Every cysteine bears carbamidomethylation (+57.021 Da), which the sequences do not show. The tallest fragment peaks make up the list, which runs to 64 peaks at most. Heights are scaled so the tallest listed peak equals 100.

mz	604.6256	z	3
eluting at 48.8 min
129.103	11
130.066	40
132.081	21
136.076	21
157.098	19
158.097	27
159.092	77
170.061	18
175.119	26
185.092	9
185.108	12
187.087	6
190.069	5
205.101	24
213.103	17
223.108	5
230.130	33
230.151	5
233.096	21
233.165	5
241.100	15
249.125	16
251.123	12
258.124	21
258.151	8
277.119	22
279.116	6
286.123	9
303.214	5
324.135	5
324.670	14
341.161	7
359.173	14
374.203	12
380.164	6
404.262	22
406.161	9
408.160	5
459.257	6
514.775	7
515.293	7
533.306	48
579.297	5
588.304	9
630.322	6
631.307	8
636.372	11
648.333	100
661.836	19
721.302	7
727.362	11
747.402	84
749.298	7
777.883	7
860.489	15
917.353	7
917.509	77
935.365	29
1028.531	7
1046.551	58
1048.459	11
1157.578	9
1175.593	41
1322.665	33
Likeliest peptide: WATMFEEGLVDETKR, 99%
Modified residues: none; Calculated mass: 1810.8560 Da; Error: -0.6 ppm; Share of listed intensity explained: 74%; Protein: lipoyl(octanoyl) transferase (FUG_LOCUS55291, A0A4V6J8R2); Residues: 299-313; Taxon: Gibberella zeae; Order taken from the database: W1-A2
Annotated peaks: W immonium at 159.09; y1+ at 175.12; internal TM-CO at 205.10; a2+ at 230.13; internal TK at 230.15; internal TM at 233.10; internal FE-CO at 249.13; internal MF-CO at 251.12; b2+ at 258.12; y4-H2O++ at 258.15; internal FE at 277.12; internal MF at 279.12; y2+ at 303.21; y5++ at 324.67; b3-H2O+ at 341.16; b3+ at 359.17; y6++ at 374.20; internal TMF at 380.16; y3+ at 404.26; internal FEE at 406.16; internal MFE at 408.16; y8++ at 459.26; y9-H2O++ at 514.78; y4-H2O+ at 515.29; y4+ at 533.31; y10-H2O++ at 579.30; y10++ at 588.30; y5-H2O+ at 630.32; y5-NH3+ at 631.31; y5+ at 648.33; y11++ at 661.84; y12++ at 727.36; y6+ at 747.40; y13++ at 777.88; y7+ at 860.49; y8+ at 917.51; y9-H2O+ at 1028.53; y9+ at 1046.55; y10-H2O+ at 1157.58; y10+ at 1175.59; y11+ at 1322.67

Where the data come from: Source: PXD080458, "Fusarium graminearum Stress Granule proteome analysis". Taxonomy: Fusarium graminearum. Sample conditions: extract: stress granule-enriched fraction. Proteins were digested with trypsin. Instrument | Q Exactive.